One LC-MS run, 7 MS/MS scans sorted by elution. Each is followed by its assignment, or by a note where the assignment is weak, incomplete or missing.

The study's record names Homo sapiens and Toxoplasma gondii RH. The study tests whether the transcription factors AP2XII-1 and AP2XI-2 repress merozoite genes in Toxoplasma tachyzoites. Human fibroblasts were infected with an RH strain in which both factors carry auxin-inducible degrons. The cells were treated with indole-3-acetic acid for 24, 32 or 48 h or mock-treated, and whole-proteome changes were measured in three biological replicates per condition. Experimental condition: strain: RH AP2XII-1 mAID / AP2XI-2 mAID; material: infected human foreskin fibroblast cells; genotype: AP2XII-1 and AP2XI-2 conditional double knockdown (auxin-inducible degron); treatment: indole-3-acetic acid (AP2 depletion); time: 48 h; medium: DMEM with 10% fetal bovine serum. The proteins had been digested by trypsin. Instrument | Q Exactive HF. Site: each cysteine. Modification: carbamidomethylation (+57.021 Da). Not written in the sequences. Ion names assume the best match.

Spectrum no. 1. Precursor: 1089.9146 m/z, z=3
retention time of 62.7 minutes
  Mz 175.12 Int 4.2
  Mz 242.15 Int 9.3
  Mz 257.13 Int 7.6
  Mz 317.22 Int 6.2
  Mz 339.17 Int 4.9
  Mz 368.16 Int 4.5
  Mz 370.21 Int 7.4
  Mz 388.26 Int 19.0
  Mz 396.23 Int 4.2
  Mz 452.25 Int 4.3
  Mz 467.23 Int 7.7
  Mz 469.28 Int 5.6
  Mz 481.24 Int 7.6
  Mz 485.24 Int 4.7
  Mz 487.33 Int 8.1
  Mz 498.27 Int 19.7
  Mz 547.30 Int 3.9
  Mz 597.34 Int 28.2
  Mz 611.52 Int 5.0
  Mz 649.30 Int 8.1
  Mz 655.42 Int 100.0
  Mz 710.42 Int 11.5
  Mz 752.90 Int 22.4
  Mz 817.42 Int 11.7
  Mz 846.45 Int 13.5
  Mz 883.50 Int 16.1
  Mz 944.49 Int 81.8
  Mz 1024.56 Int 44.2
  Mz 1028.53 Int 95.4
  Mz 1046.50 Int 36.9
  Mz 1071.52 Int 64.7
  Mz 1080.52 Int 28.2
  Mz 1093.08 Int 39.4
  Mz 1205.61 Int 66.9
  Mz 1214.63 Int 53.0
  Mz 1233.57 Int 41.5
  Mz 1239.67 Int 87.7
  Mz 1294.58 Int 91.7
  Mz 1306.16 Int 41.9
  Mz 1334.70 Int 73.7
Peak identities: b(2) (242.15), int. QQ (257.13), y(3) (317.22), b(3) (370.21), y(4) (388.26), int. PAVAG (396.23), int. QQVL (469.28), b(4)-NH3 (481.24), int. LQQD (485.24), y(5) (487.33), b(4) (498.27), b(5) (597.34), int. PSQAHQ (649.30), y(7) (655.42), b(6) (710.42), y(15)^2 (752.90), y(19)^2 (944.49), y(21)^2 (1028.53), y(24)-NH3^2 (1205.61), y(13) (1239.67), y(26)^2 (1334.70)
Proposed sequence: LQQQVLQQDKPAPSQAHQGQEGNVPAVAGIK with an M+3 precursor
Match probability: 0.85
Other contenders: something unlisted 0.15
PTMs: none | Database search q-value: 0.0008 | Organism: Toxoplasma gondii

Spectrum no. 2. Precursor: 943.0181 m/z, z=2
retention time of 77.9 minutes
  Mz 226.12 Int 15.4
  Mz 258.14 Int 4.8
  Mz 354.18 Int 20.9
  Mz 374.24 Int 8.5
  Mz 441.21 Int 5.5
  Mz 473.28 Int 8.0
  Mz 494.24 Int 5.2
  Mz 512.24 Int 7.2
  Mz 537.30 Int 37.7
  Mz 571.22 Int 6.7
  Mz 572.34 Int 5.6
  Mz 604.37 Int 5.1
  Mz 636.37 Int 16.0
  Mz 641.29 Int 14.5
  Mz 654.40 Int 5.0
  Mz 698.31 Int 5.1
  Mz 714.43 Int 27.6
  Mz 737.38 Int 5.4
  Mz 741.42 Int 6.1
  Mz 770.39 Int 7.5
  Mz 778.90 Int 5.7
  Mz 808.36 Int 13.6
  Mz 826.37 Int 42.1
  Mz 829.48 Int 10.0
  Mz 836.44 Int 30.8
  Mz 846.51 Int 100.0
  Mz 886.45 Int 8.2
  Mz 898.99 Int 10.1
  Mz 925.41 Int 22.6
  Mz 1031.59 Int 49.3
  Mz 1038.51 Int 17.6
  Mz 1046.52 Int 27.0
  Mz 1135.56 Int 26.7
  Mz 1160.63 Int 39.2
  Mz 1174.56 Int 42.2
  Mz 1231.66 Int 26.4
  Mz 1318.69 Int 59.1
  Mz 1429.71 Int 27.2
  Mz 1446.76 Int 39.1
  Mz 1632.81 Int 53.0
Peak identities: int. PQ (226.12), y(2)-NH3 (258.14), int. PQQ (354.18), y(3) (374.24), int. PQQS (441.21), int. PLVY (473.28), int. PQQSA (512.24), y(4) (537.30), int. PLVYV (572.34), y(5) (636.37), int. PQQSAE (641.29), y(14)-H2O^2 (778.90), y(7)-NH3 (829.48), y(15)^2 (836.44), y(7) (846.51), y(9) (1031.59), b(10) (1038.51), b(11) (1135.56), y(10) (1160.63), y(11) (1231.66), y(12) (1318.69), y(13)-NH3 (1429.71), y(13) (1446.76)
Proposed sequence: LVPQQSAEGQPLVYVQK with an M+1 precursor
Match probability: 0.99
Other contenders: nothing close
PTMs: none | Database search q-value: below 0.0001 | Organism: Toxoplasma gondii

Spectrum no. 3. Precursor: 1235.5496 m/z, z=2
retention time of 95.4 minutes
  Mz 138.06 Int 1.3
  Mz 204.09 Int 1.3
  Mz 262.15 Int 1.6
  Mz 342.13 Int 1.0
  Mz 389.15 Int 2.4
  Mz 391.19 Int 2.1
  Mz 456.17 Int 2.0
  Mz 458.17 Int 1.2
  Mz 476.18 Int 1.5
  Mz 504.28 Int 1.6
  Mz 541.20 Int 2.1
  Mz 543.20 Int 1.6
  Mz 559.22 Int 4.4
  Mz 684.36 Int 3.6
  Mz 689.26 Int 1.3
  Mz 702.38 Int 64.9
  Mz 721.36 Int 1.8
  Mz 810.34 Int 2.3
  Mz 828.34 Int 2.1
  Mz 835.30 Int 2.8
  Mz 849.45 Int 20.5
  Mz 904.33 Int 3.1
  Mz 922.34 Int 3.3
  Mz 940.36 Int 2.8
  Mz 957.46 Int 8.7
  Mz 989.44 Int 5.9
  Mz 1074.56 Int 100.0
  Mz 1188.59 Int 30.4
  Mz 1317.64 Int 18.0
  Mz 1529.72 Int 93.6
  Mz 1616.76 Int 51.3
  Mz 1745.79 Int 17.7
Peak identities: y(2) (262.15), int. PDE (342.13), b(4)-H2O (389.15), y(3) (391.19), int. PDEN (456.17), b(5)-H2O (476.18), y(4) (504.28), y(6)-H2O (684.36), y(6) (702.38), b(8)-H2O (835.30), y(7) (849.45), b(9)-H2O (922.34), b(9) (940.36), y(9) (1074.56), y(10) (1188.59), y(11) (1317.64), y(13) (1529.72), y(14) (1616.76), y(15) (1745.79)
Proposed sequence: EGYGSTEESPDENPQFPTLESR with an M+1 precursor
Match probability: 0.99
Other contenders: nothing close
PTMs: none | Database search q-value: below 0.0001 | Organism: Toxoplasma gondii

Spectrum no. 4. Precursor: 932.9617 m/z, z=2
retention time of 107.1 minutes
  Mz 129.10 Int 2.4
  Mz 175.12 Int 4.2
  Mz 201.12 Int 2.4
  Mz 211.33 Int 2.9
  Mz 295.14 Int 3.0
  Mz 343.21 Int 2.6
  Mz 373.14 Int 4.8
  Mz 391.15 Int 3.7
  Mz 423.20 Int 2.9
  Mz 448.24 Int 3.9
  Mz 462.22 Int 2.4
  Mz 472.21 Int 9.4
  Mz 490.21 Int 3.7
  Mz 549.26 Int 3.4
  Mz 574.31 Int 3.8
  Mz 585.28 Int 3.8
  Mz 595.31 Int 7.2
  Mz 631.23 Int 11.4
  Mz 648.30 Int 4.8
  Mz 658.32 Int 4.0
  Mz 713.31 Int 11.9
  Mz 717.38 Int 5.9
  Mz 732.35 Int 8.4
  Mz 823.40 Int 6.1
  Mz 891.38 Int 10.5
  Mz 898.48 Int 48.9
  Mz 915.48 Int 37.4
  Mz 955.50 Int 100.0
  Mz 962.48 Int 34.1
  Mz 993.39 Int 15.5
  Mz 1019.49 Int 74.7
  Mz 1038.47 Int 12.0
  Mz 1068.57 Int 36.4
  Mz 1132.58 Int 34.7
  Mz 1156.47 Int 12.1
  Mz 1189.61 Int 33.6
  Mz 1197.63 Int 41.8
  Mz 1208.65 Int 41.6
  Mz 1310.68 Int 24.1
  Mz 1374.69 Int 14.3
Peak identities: y(1) (175.12), b(4)-H2O (373.14), b(4) (391.15), y(3) (423.20), a(5) (462.22), b(5)-H2O (472.21), b(5) (490.21), b(6)-H2O (585.28), b(7) (732.35), y(9)-CH4SO (898.48), y(10)-CH4SO (955.50), y(9) (962.48), y(10) (1019.49), y(11) (1132.58), y(13) (1374.69)
Proposed sequence: SSDTVLEIGPGTGNLTM[Oxidation]R with an M+1 precursor
Match probability: 0.85
Other contenders: something unlisted 0.15
PTMs: oxidation on M17 | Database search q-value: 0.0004 | Organism: Toxoplasma gondii

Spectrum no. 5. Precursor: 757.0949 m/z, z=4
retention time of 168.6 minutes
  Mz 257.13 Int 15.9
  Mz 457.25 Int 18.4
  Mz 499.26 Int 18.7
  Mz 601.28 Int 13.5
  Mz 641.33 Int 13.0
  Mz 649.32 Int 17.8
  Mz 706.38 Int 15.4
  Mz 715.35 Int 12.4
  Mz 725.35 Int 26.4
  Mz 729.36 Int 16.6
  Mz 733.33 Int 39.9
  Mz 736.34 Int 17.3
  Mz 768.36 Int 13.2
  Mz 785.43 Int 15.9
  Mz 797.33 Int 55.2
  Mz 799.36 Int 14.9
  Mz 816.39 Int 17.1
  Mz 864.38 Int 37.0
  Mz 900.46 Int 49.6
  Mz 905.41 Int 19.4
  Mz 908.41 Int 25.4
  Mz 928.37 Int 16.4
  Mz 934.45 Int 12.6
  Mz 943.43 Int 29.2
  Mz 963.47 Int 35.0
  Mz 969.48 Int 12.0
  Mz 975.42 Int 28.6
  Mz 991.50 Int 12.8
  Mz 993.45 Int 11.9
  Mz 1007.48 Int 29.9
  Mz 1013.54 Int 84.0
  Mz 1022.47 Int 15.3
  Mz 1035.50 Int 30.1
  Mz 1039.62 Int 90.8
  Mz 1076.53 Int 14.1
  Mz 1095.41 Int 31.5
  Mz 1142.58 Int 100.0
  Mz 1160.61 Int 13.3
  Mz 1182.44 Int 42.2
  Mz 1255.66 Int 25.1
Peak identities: y(6)-CH4SO (733.33), y(6) (797.33), b(7)-NH3 (799.36), b(7) (816.39), y(7) (928.37), b(8) (963.47), y(18)^2 (975.42), b(9) (1076.53)
Proposed sequence: LGKEEVCFLGPDEHTGTGGLMDW[Dioxidation]AAM[Oxidation]R
Match probability: 0.35
Other contenders: something unlisted 0.65

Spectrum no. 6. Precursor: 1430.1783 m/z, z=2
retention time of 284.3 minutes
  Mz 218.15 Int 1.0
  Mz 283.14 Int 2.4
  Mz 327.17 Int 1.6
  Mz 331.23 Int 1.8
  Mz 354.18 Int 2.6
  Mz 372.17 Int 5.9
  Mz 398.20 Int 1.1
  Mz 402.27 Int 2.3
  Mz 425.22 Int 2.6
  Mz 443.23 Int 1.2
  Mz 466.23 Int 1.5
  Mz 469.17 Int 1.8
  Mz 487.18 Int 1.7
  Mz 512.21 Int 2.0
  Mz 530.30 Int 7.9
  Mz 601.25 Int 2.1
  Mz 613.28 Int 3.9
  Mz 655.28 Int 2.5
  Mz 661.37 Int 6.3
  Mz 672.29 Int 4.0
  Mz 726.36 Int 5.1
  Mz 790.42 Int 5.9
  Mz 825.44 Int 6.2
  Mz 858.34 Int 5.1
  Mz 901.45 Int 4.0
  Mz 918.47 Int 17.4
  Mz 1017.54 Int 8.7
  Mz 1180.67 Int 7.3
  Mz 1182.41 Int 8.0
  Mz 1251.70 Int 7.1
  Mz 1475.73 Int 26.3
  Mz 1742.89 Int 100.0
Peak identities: y(2) (218.15), b(4)-H2O (283.14), y(3) (331.23), b(5)-H2O (354.18), y(4) (402.27), b(6)-H2O (425.22), b(6) (443.23), int. PGLSEE (613.28), y(6) (661.37), b(9) (672.29), y(7) (790.42), b(11) (858.34), y(8)-NH3 (901.45), y(8) (918.47), y(9) (1017.54), y(13) (1475.73), y(16) (1742.89)
Proposed sequence: AAASAAGGDADEEPGLSEELVQEMQALAK with an M+1 precursor
Match probability: 0.90
Other contenders: nothing close
PTMs: none | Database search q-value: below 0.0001 | Organism: Toxoplasma gondii

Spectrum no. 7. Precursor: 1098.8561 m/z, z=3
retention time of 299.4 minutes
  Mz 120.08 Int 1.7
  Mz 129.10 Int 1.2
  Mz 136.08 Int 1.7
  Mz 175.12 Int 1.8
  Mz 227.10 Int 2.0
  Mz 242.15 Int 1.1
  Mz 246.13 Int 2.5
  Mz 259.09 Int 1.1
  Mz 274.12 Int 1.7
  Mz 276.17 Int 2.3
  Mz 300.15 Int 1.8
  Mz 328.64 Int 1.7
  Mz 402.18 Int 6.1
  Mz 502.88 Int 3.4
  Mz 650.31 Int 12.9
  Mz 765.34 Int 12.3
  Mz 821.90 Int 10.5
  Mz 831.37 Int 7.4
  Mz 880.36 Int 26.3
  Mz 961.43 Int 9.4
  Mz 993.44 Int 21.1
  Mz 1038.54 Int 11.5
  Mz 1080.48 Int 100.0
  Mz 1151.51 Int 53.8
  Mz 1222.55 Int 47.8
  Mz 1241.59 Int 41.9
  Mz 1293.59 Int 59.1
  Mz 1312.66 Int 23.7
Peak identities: imm Y (136.08), y(1) (175.12), int. IQ (242.15), a(2) (246.13), b(2) (274.12), y(2) (276.17), int. LAD (300.15), b(3) (402.18), y(6) (650.31), y(7) (765.34), b(14)^2 (821.90), y(8) (880.36), y(9) (993.44), y(10) (1080.48), y(11) (1151.51), y(12) (1222.55), y(13) (1293.59)
Proposed sequence: CIQPGCHLLYTLADASSLAAASLDDSTGETR with an M+1 precursor
Match probability: 0.90
Other contenders: nothing close
PTMs: only the fixed ones | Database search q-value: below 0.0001 | Organism: Toxoplasma gondii